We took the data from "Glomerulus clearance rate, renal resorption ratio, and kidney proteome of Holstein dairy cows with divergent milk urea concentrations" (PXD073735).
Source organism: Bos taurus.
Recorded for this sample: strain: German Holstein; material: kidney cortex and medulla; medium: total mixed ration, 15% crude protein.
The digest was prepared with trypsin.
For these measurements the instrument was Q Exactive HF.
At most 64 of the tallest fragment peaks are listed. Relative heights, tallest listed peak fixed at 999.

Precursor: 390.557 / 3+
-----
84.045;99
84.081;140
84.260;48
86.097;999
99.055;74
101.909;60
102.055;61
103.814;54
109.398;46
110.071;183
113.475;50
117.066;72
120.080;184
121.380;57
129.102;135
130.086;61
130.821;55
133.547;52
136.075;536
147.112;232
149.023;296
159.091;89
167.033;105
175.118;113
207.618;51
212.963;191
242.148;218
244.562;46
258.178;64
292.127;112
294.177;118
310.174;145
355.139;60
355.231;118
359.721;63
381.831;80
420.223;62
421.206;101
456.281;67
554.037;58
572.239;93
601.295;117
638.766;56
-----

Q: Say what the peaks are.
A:
147.112,y1
310.174,y2
601.295,y4
242.148,b2
355.231,b3
456.281,b4
129.102,y1-H2O
130.086,y1-NH3
420.223,y3-H2O
421.206,y3-NH3
292.127,YQ internal
84.045,imm Q-NH3
84.081,imm K-NH3
86.097,imm L/I
136.075,imm Y

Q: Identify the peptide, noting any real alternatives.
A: LQLTLYQYK (secure)

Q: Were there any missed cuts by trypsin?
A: It has none.

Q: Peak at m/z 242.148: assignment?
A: The signal at m/z 242.148 is annotated b2: the first 2 residues (LQ), charge 1+.

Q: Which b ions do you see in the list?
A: b2, b3 and b4.

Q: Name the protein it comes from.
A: Prostaglandin E synthase 2 (PTGES2, Q66LN0), residues 97 to 105.